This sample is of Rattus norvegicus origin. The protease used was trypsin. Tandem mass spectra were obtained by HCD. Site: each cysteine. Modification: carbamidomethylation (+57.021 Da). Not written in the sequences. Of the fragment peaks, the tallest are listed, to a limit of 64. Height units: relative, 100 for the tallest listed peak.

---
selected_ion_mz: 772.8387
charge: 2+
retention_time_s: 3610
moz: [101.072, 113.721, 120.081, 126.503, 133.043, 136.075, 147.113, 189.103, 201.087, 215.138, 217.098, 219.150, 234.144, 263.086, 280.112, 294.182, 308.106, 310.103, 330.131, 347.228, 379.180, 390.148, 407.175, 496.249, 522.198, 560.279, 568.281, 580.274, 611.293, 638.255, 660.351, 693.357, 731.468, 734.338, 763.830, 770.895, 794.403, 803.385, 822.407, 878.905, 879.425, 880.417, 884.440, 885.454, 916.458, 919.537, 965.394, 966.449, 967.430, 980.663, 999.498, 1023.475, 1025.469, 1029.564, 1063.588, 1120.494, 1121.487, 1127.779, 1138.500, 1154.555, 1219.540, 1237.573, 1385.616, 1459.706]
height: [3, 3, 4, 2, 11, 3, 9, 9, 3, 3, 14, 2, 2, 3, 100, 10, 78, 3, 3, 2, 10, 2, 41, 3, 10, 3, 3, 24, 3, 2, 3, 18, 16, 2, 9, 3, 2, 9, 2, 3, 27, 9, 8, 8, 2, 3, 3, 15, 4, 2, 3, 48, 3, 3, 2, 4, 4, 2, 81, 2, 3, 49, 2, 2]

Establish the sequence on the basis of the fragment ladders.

Precursor at m/z 772.8387 and 2+, hence neutral mass 1543.663 Da.

The y series is read from the C-terminus and starts from water plus a proton (19.018):
y1 147.113: +128.095 = K
y2 294.182: +147.069 = F
y 580.274: +286.092 = an open gap
y 693.357: +113.083 = L/I
y 822.407: +129.050 = E
y 879.425: +57.018 = G
y 966.449: +87.024 = S
y 1023.475: +57.026 = G
y 1138.500: +115.025 = D
y 1237.573: +99.073 = V
Final y -> MH+: 307.10 = possibly C(+57.02) + F

The b-ion series, read from the N-terminus, with a start of 1.007 (one proton):
b2 308.106: +307.099 = possibly C(+57.02) + F
b3 407.175: +99.069 = V
b4 522.198: +115.023 = D
b 965.394: +443.196 = an open gap

So far the sequence reads {307.099}VDGSGEL{286.092}FK, with masses in place of the unread parts. L = Leu or Ile.

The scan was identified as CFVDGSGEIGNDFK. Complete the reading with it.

The gap of 307.099 is C(cam)F, calculated 307.099.
The gap of 286.092 is GND, calculated 286.091.
Its calculated mass is 1543.661 Da, and the precursor gives 1543.663.

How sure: secure, 99%
Annotated peaks: y1 = 147.113; y2 = 294.182; y5 = 580.274; y6 = 693.357; y7 = 822.407; y8 = 879.425; y9 = 966.449; y10 = 1023.475; y11 = 1138.500; y12 = 1237.573; b2 = 308.106; b3 = 407.175; b4 = 522.198; b9 = 965.394; y11-H2O = 1120.494; y11-NH3 = 1121.487; a1 = 133.043; a2 = 280.112; a3 = 379.180; precursor-H2O(2+) = 763.830; F immonium = 120.081